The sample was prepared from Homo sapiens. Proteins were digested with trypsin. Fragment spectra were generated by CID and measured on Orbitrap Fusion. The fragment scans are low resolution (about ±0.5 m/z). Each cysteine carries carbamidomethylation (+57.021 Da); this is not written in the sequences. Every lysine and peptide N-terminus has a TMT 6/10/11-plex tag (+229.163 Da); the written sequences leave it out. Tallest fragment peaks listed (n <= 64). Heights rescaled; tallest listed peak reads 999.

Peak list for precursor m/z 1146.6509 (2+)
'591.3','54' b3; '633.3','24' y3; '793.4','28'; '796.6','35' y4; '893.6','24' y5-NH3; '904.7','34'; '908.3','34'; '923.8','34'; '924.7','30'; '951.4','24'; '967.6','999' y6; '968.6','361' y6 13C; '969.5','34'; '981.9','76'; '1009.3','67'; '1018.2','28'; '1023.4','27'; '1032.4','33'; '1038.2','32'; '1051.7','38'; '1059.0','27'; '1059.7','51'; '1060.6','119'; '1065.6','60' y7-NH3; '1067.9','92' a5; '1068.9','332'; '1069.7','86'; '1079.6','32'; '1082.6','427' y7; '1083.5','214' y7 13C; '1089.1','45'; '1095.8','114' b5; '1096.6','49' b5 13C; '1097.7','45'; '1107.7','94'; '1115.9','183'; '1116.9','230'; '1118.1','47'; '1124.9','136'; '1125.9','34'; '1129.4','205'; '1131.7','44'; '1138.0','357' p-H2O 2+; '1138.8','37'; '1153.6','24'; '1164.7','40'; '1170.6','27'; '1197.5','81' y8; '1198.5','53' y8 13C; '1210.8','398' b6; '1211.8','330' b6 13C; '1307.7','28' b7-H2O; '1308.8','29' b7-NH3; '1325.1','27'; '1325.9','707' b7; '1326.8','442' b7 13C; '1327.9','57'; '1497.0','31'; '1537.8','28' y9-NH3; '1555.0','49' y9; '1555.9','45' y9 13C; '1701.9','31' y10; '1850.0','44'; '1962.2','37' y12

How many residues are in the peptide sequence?
A total of 13 residues.

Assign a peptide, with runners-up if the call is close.
TIFFKDDGNYKTR - 0.99

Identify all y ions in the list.
y3, y4, y6, y7, y8, y9, y10 and y12.

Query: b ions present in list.
b3, b5, b6 and b7.

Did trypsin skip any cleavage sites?
2 skipped, after K5 and K11.